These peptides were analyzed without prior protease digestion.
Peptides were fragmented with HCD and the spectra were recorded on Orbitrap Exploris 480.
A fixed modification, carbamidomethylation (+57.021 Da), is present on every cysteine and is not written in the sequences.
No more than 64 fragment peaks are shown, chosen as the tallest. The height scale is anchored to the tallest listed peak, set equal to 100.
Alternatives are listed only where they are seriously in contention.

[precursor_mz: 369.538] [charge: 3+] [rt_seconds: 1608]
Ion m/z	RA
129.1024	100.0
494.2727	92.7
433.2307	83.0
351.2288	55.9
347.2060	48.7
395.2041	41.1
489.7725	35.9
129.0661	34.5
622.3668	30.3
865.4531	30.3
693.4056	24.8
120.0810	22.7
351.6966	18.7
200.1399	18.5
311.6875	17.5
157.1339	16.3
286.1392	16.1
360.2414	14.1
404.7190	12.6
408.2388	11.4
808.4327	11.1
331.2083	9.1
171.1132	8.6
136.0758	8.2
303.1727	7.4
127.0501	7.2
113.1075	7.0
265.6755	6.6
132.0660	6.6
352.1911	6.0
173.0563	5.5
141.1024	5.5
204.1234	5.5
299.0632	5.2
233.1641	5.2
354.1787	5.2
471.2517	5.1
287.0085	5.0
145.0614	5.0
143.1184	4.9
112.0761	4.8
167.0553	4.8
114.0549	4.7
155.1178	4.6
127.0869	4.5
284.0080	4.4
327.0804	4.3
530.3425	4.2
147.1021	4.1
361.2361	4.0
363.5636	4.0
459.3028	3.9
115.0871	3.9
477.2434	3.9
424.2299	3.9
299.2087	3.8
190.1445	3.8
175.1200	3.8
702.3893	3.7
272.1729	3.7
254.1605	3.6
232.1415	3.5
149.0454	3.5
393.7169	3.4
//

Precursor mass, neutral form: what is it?
1105.592 Da, where the mass equals 3 times (m/z − 1.00728).

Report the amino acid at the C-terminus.
Tyrosine (Y)

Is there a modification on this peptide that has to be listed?
Negative.

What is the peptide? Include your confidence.
GAIGDAKVGRY
How sure: 99%

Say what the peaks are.
395.2041 is y3; 494.2727 is y4; 622.3668 is y5; 311.6875 is y5^2; 693.4056 is y6; 347.2060 is y6^2; 808.4327 is y7; 404.7190 is y7^2; 865.4531 is y8; 433.2307 is y8^2; 489.7725 is y9^2; 129.0661 is b2; 477.2434 is y4-17; 303.1727 is y5-17^2; 424.2299 is y8-18^2; 143.1184 is int. IG-28; 145.0614 is int. GD-28; 171.1132 is int. IG; 173.0563 is int. GD; 200.1399 is int. AK; 286.1392 is int. IGD; 299.2087 is int. AKV; 136.0758 is immonium Y

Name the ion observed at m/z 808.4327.
That's y7 at m/z 808.4327, in other words the last 7 residues (DAKVGRY), charge 1+.